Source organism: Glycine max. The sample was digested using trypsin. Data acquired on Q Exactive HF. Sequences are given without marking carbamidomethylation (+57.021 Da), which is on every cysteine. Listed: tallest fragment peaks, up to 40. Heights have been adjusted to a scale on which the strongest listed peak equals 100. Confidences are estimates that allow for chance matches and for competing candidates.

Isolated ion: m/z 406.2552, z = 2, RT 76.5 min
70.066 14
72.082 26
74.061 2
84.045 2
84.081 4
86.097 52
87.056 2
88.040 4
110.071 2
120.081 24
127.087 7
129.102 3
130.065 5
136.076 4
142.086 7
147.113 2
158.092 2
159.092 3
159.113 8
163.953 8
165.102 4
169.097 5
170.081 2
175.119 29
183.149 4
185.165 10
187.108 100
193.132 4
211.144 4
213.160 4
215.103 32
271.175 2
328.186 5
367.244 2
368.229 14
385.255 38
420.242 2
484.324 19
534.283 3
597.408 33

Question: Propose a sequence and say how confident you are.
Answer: DVLVPLR, probability 0.98

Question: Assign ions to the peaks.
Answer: 175.119 y(1) | 385.255 y(3) | 484.324 y(4) | 597.408 y(5) | 215.103 b(2) | 328.186 b(3) | 158.092 y(1)-NH3 | 271.175 y(2)-NH3 | 367.244 y(3)-H2O | 368.229 y(3)-NH3 | 88.040 a(1) | 187.108 a(2) | 183.149 int. PL-CO | 185.165 int. VL-CO | 211.144 int. PL | 213.160 int. VL | 70.066 immonium P | 72.082 immonium V | 86.097 immonium L/I

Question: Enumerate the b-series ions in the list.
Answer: b2 and b3.